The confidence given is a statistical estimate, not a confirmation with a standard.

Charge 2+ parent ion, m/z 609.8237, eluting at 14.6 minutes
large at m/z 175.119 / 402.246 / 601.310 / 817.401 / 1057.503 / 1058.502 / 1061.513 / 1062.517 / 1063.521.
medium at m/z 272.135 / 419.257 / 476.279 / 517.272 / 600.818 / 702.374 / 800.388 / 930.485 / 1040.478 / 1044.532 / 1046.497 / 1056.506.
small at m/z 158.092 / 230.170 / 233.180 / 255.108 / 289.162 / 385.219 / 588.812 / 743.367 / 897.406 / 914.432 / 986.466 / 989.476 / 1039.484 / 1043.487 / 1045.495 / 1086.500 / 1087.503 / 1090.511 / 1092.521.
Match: (tmtpro)-NGPEDLNR
How sure: 99%
PTMs: a TMTpro tag on the N-terminus
Molecular formula: C44[13C]7H84N14[15N]2O18
Precursor error: +0.3 ppm
Bond coverage: 6 of 7
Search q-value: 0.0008
Source protein: Destrin (Dstn, Q9R0P5)
Position in protein: 138-145
Measured neutral mass: 1217.633 Da
Termini: one end was not made by the enzyme
Order not shown by the fragments: P3-E4
Fragment annotation:
y3 402.246
b5 817.401
prec-NH3²⁺ 601.310
y1 175.119
y7 800.388
b1 419.257
y4 517.272
b4 702.374
b7 1044.532
b6 930.485
y2-NH3 272.135
prec-H2O²⁺ 600.818
b2 476.279
y6 743.367
y1-NH3 158.092
y3-NH3 385.219
y2 289.162

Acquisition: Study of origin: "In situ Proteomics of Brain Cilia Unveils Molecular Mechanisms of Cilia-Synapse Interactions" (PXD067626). The origin of the sample is Mus musculus. Experimental condition: extract: streptavidin-enriched biotinylated proteins; fraction: fraction 1. Proteins were digested with trypsin. The spectra were recorded with HCD fragmentation.